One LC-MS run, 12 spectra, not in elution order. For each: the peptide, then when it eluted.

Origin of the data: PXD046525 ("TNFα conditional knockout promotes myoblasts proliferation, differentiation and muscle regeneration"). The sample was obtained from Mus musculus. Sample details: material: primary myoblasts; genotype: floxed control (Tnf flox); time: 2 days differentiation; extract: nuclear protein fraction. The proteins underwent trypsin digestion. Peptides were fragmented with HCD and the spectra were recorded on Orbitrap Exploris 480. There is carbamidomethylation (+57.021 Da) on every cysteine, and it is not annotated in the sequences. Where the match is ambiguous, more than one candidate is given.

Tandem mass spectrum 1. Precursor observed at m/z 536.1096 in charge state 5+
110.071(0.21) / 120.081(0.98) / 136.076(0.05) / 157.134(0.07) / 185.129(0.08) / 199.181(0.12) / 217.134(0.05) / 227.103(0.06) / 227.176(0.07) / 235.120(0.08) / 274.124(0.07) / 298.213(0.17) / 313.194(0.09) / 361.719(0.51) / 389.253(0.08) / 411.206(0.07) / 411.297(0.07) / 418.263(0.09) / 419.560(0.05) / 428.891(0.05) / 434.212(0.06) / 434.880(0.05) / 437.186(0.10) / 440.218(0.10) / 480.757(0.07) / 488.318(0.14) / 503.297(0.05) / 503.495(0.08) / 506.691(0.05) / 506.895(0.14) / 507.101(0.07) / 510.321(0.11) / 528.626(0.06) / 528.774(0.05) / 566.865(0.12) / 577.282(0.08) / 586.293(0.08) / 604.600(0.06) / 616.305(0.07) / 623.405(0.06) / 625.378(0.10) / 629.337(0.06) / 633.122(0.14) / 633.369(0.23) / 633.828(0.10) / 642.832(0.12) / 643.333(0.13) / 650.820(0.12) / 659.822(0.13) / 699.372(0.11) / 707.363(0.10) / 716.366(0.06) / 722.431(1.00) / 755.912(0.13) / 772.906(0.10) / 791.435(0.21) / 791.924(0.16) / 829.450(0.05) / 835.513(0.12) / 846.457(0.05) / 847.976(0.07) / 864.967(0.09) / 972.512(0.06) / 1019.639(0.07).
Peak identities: {"y3": 389.25, "y4": 488.32, "y5": 625.38, "y5 2+": 313.19, "y6": 722.43, "y6 2+": 361.72, "y7": 835.51, "y7 2+": 418.26, "y9": 1019.64, "y9 2+": 510.32, "y10 2+": 566.87, "y11 2+": 623.41, "b10 2+": 616.31, "b10 3+": 411.21, "b11 2+": 659.82, "b11 3+": 440.22, "b12 2+": 716.37, "b13 2+": 772.91, "b14 2+": 829.45, "b15 2+": 864.97, "b11-H2O 2+": 650.82, "b12-H2O 2+": 707.36, "a2": 217.13, "internal LA-CO": 157.13, "internal LA": 185.13, "internal LL-CO": 199.18, "internal PE": 227.10, "internal LL": 227.18, "internal PH": 235.12, "internal LLA": 298.21, "internal LLLA": 411.30, "Imm-H": 110.07, "Imm-F": 120.08, "Imm-Y": 136.08}
Possible identities:
- FPEAYHHVLHSLLLAIIPHVTIR, 99%
Recorded at 85.5 min

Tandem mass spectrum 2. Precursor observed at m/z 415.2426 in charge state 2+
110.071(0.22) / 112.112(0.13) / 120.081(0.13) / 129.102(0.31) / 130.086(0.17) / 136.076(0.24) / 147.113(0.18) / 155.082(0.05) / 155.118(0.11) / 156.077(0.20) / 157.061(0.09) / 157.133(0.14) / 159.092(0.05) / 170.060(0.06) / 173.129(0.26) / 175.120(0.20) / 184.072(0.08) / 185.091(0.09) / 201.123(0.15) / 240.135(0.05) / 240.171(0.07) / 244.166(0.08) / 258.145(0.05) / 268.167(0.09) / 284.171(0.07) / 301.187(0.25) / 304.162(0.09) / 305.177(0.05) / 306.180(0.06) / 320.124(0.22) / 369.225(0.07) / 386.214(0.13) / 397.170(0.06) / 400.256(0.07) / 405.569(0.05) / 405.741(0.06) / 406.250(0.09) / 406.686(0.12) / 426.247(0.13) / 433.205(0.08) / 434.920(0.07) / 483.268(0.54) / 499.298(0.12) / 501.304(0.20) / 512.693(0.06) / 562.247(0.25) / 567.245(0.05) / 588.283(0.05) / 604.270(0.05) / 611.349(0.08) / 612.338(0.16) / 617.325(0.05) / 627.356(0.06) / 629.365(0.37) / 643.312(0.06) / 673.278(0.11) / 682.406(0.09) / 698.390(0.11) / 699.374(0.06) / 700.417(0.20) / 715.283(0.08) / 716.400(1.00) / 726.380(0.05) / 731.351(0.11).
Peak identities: {"y1": 147.11, "y2": 244.17, "y3": 301.19, "y4": 400.26, "y5": 501.30, "y6": 629.37, "y7": 716.40, "b2": 201.12, "y1-H2O": 129.10, "y1-NH3": 130.09, "y6-H2O": 611.35, "y6-NH3": 612.34, "y6-H2O 2+": 306.18, "y7-H2O": 698.39, "y7-NH3": 699.37, "a2": 173.13, "internal TVG-H2O": 240.14, "internal TVG": 258.15}
Possible identities:
- LSQTVGPK, 99%
Recorded at 10.1 min

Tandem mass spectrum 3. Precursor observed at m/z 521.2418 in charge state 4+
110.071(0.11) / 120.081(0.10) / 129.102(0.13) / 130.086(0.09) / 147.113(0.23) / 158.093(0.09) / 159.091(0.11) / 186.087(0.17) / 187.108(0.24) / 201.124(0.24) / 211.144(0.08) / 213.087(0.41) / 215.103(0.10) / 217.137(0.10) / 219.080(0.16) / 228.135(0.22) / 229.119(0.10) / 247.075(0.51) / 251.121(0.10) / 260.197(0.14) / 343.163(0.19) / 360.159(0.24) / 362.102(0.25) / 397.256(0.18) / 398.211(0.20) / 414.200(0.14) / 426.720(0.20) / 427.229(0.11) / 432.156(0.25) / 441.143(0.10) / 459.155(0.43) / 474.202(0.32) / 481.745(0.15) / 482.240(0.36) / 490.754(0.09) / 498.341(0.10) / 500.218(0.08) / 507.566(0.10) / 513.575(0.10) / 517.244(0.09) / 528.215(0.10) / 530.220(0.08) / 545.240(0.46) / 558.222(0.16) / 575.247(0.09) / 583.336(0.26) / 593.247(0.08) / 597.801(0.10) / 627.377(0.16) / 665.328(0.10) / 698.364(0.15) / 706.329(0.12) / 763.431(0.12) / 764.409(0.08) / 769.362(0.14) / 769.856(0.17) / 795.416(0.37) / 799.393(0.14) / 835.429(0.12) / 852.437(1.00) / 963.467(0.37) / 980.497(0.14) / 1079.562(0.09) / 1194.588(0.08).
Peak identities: {"y1": 147.11, "y2": 260.20, "y3": 397.26, "y4": 583.34, "y5": 698.36, "y6": 795.42, "y6 2+": 398.21, "y7": 852.44, "y7 2+": 426.72, "y8": 980.50, "y8 2+": 490.75, "y9": 1079.56, "y10": 1194.59, "y10 2+": 597.80, "y13 2+": 769.36, "b2": 247.08, "b3": 360.16, "b4": 474.20, "b5": 545.24, "y1-H2O": 129.10, "y1-NH3": 130.09, "y8-NH3": 963.47, "y8-H2O 2+": 481.75, "y8-NH3 2+": 482.24, "b5-NH3": 528.22, "a2": 219.08, "a5": 517.24, "internal NA-CO": 158.09, "internal NA": 186.09, "internal DV-CO": 187.11, "internal DI-CO": 201.12, "internal PD": 213.09, "internal DV": 215.10, "internal IN": 228.14, "internal DI": 229.12, "internal DIN": 343.16, "internal DMD": 362.10, "internal DINA": 414.20, "internal PDMD": 459.16, "internal PDMDV": 558.22, "Imm-H": 110.07, "Imm-W": 159.09, "y13 2+ M+1": 769.86}
Possible identities:
- MDINAPDMDVQGPDWHLK, 99%
Recorded at 65.6 min

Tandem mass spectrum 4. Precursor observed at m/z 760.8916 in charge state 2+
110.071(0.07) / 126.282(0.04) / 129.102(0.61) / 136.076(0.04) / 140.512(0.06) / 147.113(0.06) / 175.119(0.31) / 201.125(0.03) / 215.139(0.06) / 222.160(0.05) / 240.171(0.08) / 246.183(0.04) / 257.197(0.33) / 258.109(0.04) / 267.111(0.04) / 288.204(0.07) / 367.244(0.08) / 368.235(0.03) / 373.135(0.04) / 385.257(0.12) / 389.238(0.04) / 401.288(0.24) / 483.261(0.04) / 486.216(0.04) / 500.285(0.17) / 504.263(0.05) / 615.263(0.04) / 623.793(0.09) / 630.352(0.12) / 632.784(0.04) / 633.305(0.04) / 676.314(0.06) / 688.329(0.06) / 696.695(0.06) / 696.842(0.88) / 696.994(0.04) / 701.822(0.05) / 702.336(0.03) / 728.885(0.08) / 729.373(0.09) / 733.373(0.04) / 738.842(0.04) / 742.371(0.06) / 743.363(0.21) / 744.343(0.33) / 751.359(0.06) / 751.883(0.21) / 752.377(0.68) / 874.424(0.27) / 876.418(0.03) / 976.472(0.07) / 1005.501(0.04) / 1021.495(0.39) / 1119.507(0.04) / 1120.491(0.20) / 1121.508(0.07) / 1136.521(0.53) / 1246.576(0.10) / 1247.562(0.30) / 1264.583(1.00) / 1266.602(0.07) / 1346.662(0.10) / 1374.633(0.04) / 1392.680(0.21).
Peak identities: {"y1": 175.12, "y2": 288.20, "y3": 401.29, "y5": 630.35, "y7": 874.42, "y8": 1021.50, "y9": 1136.52, "y10": 1264.58, "y11": 1392.68, "y11 2+": 696.84, "b2": 257.20, "b3": 385.26, "b4": 500.29, "b9": 1120.49, "b11": 1346.66, "y6-NH3": 742.37, "y9-NH3": 1119.51, "y10-H2O": 1246.58, "y10-NH3": 1247.56, "y10-H2O 2+": 623.79, "y11-NH3 2+": 688.33, "b2-NH3": 240.17, "b3-H2O": 367.24, "b4-NH3": 483.26, "p-H2O 2+": 751.88, "p-NH3 2+": 752.38}
Possible identities:
- KKQDFDENDILR, 99%
Recorded at 23.7 min

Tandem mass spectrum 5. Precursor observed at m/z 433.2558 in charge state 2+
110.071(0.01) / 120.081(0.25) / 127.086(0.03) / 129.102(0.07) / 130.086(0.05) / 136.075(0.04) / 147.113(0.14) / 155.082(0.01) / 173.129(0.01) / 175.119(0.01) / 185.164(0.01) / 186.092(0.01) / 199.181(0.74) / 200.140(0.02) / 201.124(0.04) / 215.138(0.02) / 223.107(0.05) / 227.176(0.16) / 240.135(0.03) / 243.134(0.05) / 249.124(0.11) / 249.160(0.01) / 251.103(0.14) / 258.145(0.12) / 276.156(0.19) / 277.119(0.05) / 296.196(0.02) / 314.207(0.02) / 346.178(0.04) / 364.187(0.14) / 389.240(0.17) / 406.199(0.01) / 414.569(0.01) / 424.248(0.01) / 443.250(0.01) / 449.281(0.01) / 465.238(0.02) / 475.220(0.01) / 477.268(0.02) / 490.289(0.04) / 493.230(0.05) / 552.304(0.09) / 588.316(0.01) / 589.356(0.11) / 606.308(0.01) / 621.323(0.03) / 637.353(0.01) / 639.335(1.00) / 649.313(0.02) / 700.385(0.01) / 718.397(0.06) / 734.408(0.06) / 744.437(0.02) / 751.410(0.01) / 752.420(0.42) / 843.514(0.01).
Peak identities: {"y1": 147.11, "y2": 276.16, "y3": 389.24, "y4": 552.30, "y5": 639.34, "y6": 752.42, "b2": 227.18, "b3": 314.21, "b4": 477.27, "y1-H2O": 129.10, "y1-NH3": 130.09, "y2-H2O": 258.15, "y5-H2O": 621.32, "y6-H2O": 734.41, "b3-H2O": 296.20, "a2": 199.18, "p-H2O 2+": 424.25, "internal LS-CO": 173.13, "internal LS": 201.12, "internal LE-CO": 215.14, "internal SY-CO": 223.11, "internal LE": 243.13, "internal SY": 251.10, "internal LSY-H2O": 346.18, "internal LSY": 364.19, "internal YLE": 406.20, "internal SYLE": 493.23, "Imm-Y": 136.08}
Possible identities:
- LLSYLEK, 95%
Recorded at 36.4 min

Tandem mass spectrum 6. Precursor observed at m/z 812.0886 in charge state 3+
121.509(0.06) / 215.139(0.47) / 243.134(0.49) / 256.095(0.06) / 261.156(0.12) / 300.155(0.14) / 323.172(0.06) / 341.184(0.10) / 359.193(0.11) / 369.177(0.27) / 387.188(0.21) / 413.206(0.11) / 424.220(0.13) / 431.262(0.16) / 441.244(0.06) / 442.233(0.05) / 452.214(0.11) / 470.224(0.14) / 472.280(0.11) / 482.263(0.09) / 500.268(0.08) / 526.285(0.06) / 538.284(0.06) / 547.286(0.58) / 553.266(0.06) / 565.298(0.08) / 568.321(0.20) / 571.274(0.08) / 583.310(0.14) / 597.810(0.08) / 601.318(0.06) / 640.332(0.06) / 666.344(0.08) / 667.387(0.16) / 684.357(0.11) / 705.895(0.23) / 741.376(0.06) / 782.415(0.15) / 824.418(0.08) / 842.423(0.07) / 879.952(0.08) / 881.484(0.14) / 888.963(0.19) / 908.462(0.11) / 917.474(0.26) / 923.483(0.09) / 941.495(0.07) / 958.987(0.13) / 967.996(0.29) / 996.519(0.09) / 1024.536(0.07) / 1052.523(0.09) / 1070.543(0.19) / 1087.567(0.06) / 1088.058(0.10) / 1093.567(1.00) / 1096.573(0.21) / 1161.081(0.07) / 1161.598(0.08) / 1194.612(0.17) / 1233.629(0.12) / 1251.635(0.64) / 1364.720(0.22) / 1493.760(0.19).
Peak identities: {"y3": 261.16, "y5": 431.26, "y6": 568.32, "y7": 667.39, "y8": 782.42, "y9": 881.48, "y9 2+": 441.24, "y10": 996.52, "y11": 1093.57, "y11 2+": 547.29, "y12": 1194.61, "y12 2+": 597.81, "y13": 1251.64, "y14": 1364.72, "y15": 1493.76, "y18 2+": 888.96, "y19 2+": 917.47, "y20 2+": 968.00, "y21 2+": 1024.54, "y23 2+": 1096.57, "y24 2+": 1161.08, "b2": 243.13, "b3": 300.16, "b4": 387.19, "b5": 500.27, "b6": 601.32, "b9": 842.42, "b10": 941.50, "b11": 1070.54, "y11-H2O 2+": 538.28, "y13-H2O": 1233.63, "y18-H2O 2+": 879.95, "y19-H2O 2+": 908.46, "y20-H2O 2+": 958.99, "y23-NH3 2+": 1088.06, "b4-H2O": 369.18, "b5-H2O": 482.26, "b6-H2O": 583.31, "b7-H2O": 640.33, "b9-H2O": 824.42, "b10-H2O": 923.48, "b11-H2O": 1052.52, "a2": 215.14, "a4": 359.19, "a5": 472.28, "internal GPSV": 341.18, "internal PSVE": 413.21, "internal PSVEI": 526.29}
Possible identities:
- IEGSITGPSVEIGTPDVDVHGLGGK, 99%
Recorded at 64.6 min

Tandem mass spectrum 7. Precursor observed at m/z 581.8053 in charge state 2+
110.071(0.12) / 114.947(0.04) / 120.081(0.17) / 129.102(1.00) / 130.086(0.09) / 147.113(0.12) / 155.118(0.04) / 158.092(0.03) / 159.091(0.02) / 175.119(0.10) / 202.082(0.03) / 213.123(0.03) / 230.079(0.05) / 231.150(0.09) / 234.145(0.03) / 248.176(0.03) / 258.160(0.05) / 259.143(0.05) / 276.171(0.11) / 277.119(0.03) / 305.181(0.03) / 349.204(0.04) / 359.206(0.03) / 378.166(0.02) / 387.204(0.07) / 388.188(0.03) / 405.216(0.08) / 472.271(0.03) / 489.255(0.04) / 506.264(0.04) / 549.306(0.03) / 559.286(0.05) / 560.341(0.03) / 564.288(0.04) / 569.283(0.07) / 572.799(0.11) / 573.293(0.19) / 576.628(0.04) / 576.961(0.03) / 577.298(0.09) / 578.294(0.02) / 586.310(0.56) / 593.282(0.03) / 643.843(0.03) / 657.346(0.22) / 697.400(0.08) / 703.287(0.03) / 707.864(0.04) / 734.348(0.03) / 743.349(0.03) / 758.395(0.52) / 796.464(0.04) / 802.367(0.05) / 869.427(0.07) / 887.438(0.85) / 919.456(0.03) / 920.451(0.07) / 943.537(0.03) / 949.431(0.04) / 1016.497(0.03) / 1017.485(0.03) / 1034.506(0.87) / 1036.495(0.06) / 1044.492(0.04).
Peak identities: {"y1": 175.12, "y4": 489.26, "y5": 586.31, "y6": 657.35, "y7": 758.40, "y8": 887.44, "y9": 1034.51, "b2": 276.17, "b3": 405.22, "b4": 506.26, "b5": 577.30, "y1-NH3": 158.09, "y5-NH3": 569.28, "y8-H2O": 869.43, "y9-H2O": 1016.50, "y9-NH3": 1017.49, "b2-H2O": 258.16, "b2-NH3": 259.14, "b3-H2O": 387.20, "b3-NH3": 388.19, "b5-H2O": 559.29, "a2": 248.18, "a5": 549.31, "p-H2O 2+": 572.80, "p-NH3 2+": 573.29, "internal FE": 277.12, "internal FET": 378.17, "Imm-F": 120.08, "Imm-W": 159.09}
Possible identities:
- KFETAPGAWR, 99%
Apparently also in the isolation window: NDTKEDVFVHQTAIK [z=3] - y1 147.11, b2 230.08, y5 560.34, y6 697.40, b6 703.29, y7 796.46, y8 943.54, b8 949.43
Recorded at 24.0 min

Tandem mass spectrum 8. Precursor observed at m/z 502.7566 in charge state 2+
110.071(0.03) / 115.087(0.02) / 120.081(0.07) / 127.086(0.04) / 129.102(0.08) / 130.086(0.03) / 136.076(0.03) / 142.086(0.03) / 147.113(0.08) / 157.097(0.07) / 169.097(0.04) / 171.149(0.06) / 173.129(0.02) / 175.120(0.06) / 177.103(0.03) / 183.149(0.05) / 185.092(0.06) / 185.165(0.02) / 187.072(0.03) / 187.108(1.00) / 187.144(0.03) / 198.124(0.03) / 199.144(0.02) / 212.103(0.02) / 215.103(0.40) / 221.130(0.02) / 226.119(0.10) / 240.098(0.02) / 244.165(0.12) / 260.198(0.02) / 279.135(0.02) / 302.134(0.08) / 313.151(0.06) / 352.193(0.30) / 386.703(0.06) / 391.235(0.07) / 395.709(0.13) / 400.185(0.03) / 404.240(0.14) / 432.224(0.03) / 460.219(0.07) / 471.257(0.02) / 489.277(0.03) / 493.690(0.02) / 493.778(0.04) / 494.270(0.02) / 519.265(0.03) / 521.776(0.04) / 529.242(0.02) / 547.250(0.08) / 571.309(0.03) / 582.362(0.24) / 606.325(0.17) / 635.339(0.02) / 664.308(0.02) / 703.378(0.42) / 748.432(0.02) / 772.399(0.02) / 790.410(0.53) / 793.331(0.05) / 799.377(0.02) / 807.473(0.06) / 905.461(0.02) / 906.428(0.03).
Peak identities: {"y1": 147.11, "y2": 244.17, "y3": 391.24, "y5": 606.33, "y6": 703.38, "y6 2+": 352.19, "y7": 790.41, "y7 2+": 395.71, "b2": 215.10, "b3": 302.13, "y1-H2O": 129.10, "y1-NH3": 130.09, "y7-H2O": 772.40, "y7-H2O 2+": 386.70, "a2": 187.11, "internal SP-CO": 157.10, "internal SP": 185.09, "internal PSQ": 313.15, "internal SPSQ": 400.19, "internal PSQF": 460.22, "Imm-F": 120.08}
Possible identities:
- DVSPSQFPK, 99%
Recorded at 25.8 min

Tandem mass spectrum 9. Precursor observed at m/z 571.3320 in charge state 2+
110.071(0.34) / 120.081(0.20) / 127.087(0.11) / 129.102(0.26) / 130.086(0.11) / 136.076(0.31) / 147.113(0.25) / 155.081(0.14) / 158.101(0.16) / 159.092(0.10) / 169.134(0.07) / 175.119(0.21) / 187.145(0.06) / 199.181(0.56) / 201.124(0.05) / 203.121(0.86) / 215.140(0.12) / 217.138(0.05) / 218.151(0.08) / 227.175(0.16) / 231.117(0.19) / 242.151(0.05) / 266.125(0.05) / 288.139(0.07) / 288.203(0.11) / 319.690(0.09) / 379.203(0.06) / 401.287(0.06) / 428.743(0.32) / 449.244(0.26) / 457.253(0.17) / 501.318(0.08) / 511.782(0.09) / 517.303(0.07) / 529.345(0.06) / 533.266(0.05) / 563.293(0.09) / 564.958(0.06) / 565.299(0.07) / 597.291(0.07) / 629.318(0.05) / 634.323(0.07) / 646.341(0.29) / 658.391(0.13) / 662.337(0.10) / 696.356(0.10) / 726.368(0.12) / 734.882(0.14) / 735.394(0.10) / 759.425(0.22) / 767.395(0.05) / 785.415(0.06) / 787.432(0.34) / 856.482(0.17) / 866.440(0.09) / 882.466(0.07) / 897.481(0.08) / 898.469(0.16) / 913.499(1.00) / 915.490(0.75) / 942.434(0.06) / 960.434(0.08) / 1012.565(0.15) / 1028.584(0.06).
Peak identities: {"y1": 175.12, "y2": 288.20, "y3": 401.29, "y4": 529.35, "y5": 658.39, "y6": 787.43, "y7": 915.49, "b2": 227.18, "y7-H2O": 897.48, "y7-NH3": 898.47, "y7-H2O 2+": 449.24, "a2": 199.18}
Possible identities:
- LIQEEQILR, 99%
Recorded at 40.4 min

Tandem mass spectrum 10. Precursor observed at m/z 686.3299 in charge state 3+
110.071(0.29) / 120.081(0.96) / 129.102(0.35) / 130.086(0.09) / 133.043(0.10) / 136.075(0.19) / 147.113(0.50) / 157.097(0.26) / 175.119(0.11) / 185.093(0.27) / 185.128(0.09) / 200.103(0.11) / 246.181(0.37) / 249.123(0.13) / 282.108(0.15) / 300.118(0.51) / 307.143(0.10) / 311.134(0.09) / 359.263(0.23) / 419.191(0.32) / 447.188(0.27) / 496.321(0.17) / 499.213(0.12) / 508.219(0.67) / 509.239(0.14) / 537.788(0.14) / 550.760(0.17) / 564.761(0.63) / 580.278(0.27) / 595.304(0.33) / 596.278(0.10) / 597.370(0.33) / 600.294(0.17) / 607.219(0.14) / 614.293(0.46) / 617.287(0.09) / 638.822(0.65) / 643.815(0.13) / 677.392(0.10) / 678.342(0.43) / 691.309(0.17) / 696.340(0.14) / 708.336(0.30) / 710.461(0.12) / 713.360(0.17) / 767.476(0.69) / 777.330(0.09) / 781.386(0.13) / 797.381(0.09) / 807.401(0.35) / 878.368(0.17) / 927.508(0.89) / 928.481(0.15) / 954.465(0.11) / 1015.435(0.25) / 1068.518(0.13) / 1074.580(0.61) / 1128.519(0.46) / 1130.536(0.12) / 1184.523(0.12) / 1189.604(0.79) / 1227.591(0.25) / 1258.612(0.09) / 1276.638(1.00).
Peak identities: {"y1": 147.11, "y2": 307.14, "y4": 509.24, "y5": 580.28, "y6": 708.34, "y7": 807.40, "y8": 954.47, "y9": 1068.52, "b2": 200.10, "b6": 614.29, "b7": 713.36, "y1-H2O": 129.10, "y1-NH3": 130.09, "y6-NH3": 691.31, "b3-NH3": 311.13, "b6-H2O": 596.28, "b7-NH3": 696.34, "Imm-F": 120.08, "Imm-C(cam)": 133.04}
Possible identities:
- QAQASQVFENFVQATTCK, 99%
Recorded at 74.5 min

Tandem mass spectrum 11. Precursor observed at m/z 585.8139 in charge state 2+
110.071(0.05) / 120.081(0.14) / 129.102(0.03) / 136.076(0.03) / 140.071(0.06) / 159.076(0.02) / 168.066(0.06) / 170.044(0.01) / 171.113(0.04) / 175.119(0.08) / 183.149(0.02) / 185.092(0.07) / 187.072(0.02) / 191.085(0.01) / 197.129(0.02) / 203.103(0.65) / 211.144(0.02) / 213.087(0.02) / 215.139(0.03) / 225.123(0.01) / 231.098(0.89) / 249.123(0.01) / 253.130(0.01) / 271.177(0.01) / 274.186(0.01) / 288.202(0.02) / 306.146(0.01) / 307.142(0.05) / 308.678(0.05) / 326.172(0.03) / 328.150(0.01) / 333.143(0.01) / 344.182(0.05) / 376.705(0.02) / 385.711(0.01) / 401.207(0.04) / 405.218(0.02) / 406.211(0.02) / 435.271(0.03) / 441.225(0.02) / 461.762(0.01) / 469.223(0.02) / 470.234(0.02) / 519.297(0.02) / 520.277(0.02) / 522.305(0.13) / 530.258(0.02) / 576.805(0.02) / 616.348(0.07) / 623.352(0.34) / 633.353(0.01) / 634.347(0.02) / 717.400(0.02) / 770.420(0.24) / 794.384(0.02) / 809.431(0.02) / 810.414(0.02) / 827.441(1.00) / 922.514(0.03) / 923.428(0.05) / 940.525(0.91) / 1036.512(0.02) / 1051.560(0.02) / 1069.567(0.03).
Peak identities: {"y1": 175.12, "y2": 288.20, "y3": 435.27, "y4": 522.31, "y5": 623.35, "y6": 770.42, "y6 2+": 385.71, "y7": 827.44, "y8": 940.53, "y9": 1069.57, "b2": 231.10, "b3": 344.18, "b4": 401.21, "y2-NH3": 271.18, "y6-H2O 2+": 376.71, "y7-H2O": 809.43, "y7-NH3": 810.41, "y7-H2O 2+": 405.22, "y8-H2O": 922.51, "y8-H2O 2+": 461.76, "y9-H2O": 1051.56, "b2-H2O": 213.09, "b3-H2O": 326.17, "b5-H2O": 530.26, "a2": 203.10, "p-H2O 2+": 576.81, "internal LG": 171.11, "internal FT": 249.12, "internal GFT": 306.15, "Imm-F": 120.08}
Possible identities:
- TELGFTSFIR, 99%
Recorded at 72.4 min

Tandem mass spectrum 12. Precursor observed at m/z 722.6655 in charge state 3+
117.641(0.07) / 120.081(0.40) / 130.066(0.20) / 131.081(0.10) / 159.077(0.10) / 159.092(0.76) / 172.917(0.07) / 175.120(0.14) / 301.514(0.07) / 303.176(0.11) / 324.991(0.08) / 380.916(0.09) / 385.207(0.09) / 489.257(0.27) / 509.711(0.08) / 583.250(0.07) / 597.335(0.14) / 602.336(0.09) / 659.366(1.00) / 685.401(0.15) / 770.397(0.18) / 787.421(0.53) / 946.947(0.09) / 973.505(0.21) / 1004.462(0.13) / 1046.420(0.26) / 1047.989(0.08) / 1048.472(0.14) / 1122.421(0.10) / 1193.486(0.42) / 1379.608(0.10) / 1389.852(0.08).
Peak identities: {"y1": 175.12, "y2": 303.18, "y3": 489.26, "y4": 602.34, "y5": 659.37, "y6": 787.42, "y7": 973.51, "y15 2+": 946.95, "y16 2+": 1004.46, "y17 2+": 1047.99, "b2": 159.08, "b10": 1046.42, "b11": 1193.49, "y6-NH3": 770.40, "a2": 131.08, "Imm-F": 120.08, "Imm-W": 159.09}
Possible identities:
- ASDSNTHEGFFWQGLWQR, 99%
Recorded at 77.9 min